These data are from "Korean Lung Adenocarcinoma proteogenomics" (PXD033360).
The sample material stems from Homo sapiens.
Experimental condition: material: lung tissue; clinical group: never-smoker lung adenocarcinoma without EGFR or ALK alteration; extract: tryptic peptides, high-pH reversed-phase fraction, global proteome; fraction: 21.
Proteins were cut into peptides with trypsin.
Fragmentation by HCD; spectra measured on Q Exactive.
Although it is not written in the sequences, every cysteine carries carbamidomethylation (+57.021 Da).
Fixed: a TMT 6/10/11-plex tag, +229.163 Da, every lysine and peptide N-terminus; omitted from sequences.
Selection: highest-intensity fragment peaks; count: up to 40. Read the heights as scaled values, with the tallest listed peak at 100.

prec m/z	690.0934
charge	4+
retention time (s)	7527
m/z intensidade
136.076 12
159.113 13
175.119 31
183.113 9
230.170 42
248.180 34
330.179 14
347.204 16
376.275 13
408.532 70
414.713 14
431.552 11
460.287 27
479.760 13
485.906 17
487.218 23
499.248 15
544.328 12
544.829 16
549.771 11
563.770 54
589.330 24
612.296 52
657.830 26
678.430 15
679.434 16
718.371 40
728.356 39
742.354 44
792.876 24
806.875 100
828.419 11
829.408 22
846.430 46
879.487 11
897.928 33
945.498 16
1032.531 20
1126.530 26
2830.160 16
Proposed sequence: DTEREHEPPYEISVQEEITAR (confidence 99%)
PTMs: only the fixed ones
Theoretical neutral mass: 2756.3456 Da
Error: -0.4 ppm
Intensity explained: 75%
Bond coverage: 14 of 20
From protein: 4'-phosphopantetheine phosphatase (PANK4, Q9NVE7)
Position in protein: 70-90
Species: Homo sapiens
Residues whose order the peaks leave open: D1-E3, R4-H6, P9-Y10, T19-A20
Peak assignments: 136.076 = immonium Y, 175.119 = y1, 230.170 = cleaved tag, 330.179 = y3-NH3, 347.204 = y3, 408.532 = b8^3, 414.713 = y7-H2O^2, 460.287 = y4, 487.218 = internal-EPPY, 499.248 = b6^2, 563.770 = b7^2, 589.330 = y5, 612.296 = b8^2, 718.371 = y6, 728.356 = y18^3, 742.354 = b10^2, 806.875 = b11^2, 828.419 = y7-H2O, 829.408 = y7-NH3, 846.430 = y7, 897.928 = b13-H2O^2, 945.498 = y8, 1032.531 = y9, 1126.530 = b7